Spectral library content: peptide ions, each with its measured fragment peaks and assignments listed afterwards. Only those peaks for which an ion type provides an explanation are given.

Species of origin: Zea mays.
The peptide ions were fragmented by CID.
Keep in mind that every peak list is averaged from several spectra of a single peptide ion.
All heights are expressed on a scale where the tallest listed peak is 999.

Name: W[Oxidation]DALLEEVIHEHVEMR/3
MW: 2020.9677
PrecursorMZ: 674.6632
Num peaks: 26
300.093 66 b2-H2O
306.153 56 y2
371.132 53 b3-H2O
389.140 65 b3
469.211 59 y7++
484.212 70 b4-H2O
575.285 46 y9++
597.294 45 b5-H2O
602.793 49 b10-H2O++
639.808 67 y10++
667.313 41 b11-H2O++
668.650 999 p-H2O+++
671.319 150 y5
704.329 151 y11++
726.334 69 b6-H2O
760.870 184 y12++
761.370 201 y12++ M+1
800.361 169 y6
817.411 87 y13++
852.929 182 y14++
855.376 105 b7-H2O
910.442 112 y15++
937.418 140 y7
954.446 72 b8-H2O
1050.501 63 y8
1067.526 38 b9-H2O
Probability: 99%

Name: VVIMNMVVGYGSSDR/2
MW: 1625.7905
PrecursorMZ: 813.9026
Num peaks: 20
199.140 67 b2
312.223 209 b3
443.264 98 b4
444.220 106 NMVV internal
464.203 110 y4
521.223 318 y5
557.303 174 b5
671.315 168 b6-NH3
684.292 333 y6
714.831 132 y13++
741.306 999 y7
770.382 128 b7-NH3
787.413 261 b7
805.376 149 p-NH3++
840.374 893 y8
886.477 157 b8
939.441 632 y9
1070.476 168 y10
1184.521 231 y11
1315.561 189 y12
Probability: 99%